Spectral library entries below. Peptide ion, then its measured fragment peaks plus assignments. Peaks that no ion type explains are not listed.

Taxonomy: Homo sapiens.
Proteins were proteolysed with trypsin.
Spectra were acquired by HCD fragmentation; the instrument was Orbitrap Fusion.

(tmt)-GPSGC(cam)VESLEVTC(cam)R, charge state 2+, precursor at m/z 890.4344
```
(175.119, 44) [y1]
(230.170, 96) [tag ion]
(259.197, 18) [a1]
(287.191, 62) [b1]
(318.122, 28) [y2-NH3]
(335.149, 14) [y2]
(419.170, 34) [y3-NH3]
(436.197, 17) [y3]
(471.276, 16) [b3]
(535.265, 63) [y4]
(660.333, 17) [a5]
(664.309, 15) [y5]
(688.330, 38) [b5]
(759.404, 15) [a6]
(787.396, 36) [b6]
(864.424, 65) [y7]
(881.427, 59) [precursor-H2O++]
(881.926, 72) [precursor-NH3++]
(916.439, 65) [b7]
(985.462, 25) [b8-H2O]
(993.469, 31) [y8]
(1003.471, 55) [b8]
(1092.534, 21) [y9]
(1116.557, 36) [b9]
(1245.597, 100) [b10]
(1252.563, 16) [y10]
(1309.589, 30) [y11]
(1344.669, 33) [b11]
(1396.626, 17) [y12]
(1493.673, 66) [y13]
```
Assignment confidence: 99%